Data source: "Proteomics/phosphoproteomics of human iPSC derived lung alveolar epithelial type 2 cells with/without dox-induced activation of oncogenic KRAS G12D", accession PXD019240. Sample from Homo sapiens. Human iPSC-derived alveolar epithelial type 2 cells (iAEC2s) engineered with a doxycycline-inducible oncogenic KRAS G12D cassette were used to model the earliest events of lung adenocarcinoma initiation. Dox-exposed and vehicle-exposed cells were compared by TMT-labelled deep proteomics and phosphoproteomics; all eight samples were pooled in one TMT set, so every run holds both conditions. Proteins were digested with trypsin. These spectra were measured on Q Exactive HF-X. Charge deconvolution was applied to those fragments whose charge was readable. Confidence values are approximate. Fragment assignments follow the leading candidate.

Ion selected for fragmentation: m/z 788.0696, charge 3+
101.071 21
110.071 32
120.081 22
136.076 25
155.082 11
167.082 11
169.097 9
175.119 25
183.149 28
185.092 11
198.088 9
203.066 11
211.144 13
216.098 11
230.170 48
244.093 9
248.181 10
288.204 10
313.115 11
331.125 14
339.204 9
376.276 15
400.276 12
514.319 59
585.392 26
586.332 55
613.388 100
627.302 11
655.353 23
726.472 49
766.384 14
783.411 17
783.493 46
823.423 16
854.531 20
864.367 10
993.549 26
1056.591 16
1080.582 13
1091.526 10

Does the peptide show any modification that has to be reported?
Yes, it carries a TMT 6/10/11-plex tag on the N-terminus and phosphorylation on S15.

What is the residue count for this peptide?
It has 20 residues.

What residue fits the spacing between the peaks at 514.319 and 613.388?
A residue mass of 99.068, that of valine (V), matches the observed gap of 99.069.

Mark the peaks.
175.119 (y1), 288.204 (y2), 586.332 (y5), 1091.526 (y9), 400.276 (b2), 514.319 (b3), 613.388 (b4), 726.472 (b5), 783.493 (b6), 854.531 (b7), 1056.591 (b9), 655.353 (y6-98), 783.411 (y7-98), 864.367 (y7-17), 993.549 (y9-98), 1080.582 (y10-98), 585.392 (a4), 167.082 (int. SP-18), 183.149 (int. PL-28), 185.092 (int. SP), 198.088 (int. QS-18), 203.066 (int. SD), 211.144 (int. PL), 216.098 (int. QS), 244.093 (int. DQ), 313.115 (int. SDQ-18), 331.125 (int. SDQ), 339.204 (int. PLQ), 101.071 (Q immonium), 230.170 (tag ion)

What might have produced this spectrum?
[TMT6plex]-GLNVIGASDQSPLQS[Phospho]PSNLR - 99%

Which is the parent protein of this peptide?
Pleckstrin homology domain-containing family A member 5 (PLEKHA5, Q9HAU0), residues 923 to 942.

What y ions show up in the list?
y1, y2, y5 and y9.

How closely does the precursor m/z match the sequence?
Calculated m/z: 788.0704; error: -1.0 ppm.